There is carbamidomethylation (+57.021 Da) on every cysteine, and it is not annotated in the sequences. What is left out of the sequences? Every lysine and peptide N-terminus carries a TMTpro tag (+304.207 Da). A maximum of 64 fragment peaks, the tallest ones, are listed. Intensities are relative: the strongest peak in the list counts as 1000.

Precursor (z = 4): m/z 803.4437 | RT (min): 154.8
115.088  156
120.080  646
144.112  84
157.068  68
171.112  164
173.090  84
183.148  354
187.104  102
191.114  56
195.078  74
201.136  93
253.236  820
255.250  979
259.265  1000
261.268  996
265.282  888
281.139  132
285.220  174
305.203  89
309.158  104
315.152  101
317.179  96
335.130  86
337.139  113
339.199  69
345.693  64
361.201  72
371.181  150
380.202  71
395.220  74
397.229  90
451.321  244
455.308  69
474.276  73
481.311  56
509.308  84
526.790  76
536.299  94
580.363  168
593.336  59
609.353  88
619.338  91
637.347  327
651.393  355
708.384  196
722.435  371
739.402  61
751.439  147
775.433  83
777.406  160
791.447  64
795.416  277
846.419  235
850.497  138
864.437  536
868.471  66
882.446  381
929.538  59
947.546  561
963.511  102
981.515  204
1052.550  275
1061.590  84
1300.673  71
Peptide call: SSGTASSVAFTPLQGLEIVNPQAAEK
Assignment confidence: 0.99
Molecular formula: C129[13C]14H234N32[15N]4O46 | Precursor mass error: +0.9 ppm | Intensity explained: 40% | Bond coverage: 15 of 25 | Order not fixed by the main ion series: S1-G3, F10-T11, P12-V19
Peak assignments: {"451.321": "y_1", "580.363": "y_2", "651.393": "y_3", "722.435": "y_4", "850.497": "y_5", "947.546": "y_6", "474.276": "y_6(2+)", "1061.590": "y_7", "536.299": "b_3", "637.347": "b_4", "708.384": "b_5", "795.416": "b_6", "882.446": "b_7", "981.515": "b_8", "1052.550": "b_9", "1300.673": "b_11", "929.538": "y_6-H2O", "619.338": "b_4-H2O", "777.406": "b_6-H2O", "864.437": "b_7-H2O", "963.511": "b_8-H2O", "609.353": "a_4", "509.308": "int(PLQGL)", "120.080": "F immonium"}

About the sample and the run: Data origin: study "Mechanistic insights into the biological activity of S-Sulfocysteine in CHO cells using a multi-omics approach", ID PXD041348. The analysed material came from Cricetulus griseus. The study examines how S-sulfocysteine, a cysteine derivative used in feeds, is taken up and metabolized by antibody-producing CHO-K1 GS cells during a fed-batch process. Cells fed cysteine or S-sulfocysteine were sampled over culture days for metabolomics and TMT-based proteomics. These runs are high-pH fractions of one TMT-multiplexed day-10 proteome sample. The protease used was trypsin. Note that the instrument was timsTOF Pro.